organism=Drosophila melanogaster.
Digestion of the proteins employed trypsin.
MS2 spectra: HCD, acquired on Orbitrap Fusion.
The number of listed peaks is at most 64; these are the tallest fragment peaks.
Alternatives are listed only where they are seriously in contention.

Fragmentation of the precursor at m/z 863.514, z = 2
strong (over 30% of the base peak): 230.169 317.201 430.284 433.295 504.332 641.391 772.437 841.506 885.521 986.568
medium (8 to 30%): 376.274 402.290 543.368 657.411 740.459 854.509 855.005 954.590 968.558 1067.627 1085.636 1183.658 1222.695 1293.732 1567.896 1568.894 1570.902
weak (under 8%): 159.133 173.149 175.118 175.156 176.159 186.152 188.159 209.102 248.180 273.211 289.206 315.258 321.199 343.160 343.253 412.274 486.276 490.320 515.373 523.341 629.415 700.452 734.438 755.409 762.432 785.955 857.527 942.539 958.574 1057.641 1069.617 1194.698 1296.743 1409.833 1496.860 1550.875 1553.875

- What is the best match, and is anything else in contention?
  (+229.16)-SLLNDITVHAGK(+229.16) (near certain, 99%)

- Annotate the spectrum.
  209.102 = internal-HA | 230.169 = whole tag | 289.206 = a1 | 317.201 = b1 | 343.160 = internal-LND | 376.274 = y1 | 402.290 = a2 | 412.274 = b2-H2O | 430.284 = b2 | 433.295 = y2 | 504.332 = y3 | 515.373 = a3 | 543.368 = b3 | 629.415 = a4 | 641.391 = y4 | 657.411 = b4 | 740.459 = y5 | 755.409 = b5-NH3 | 772.437 = b5 | 841.506 = y6 | 854.509 = precursor-H2O^2 | 855.005 = precursor-NH3^2 | 857.527 = a6 | 885.521 = b6 | 954.590 = y7 | 958.574 = a7 | 968.558 = b7-H2O | 986.568 = b7 | 1057.641 = a8 | 1067.627 = b8-H2O | 1069.617 = y8 | 1085.636 = b8 | 1183.658 = y9 | 1194.698 = a9 | 1222.695 = b9 | 1293.732 = b10 | 1296.743 = y10 | 1409.833 = y11

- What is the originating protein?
  Bent, isoform F (bt, D1YSG0), residues 5575 to 5586.

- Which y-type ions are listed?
  y1, y2, y3, y4, y5, y6, y7, y8, y9, y10 and y11.

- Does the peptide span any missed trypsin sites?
  Count: 0.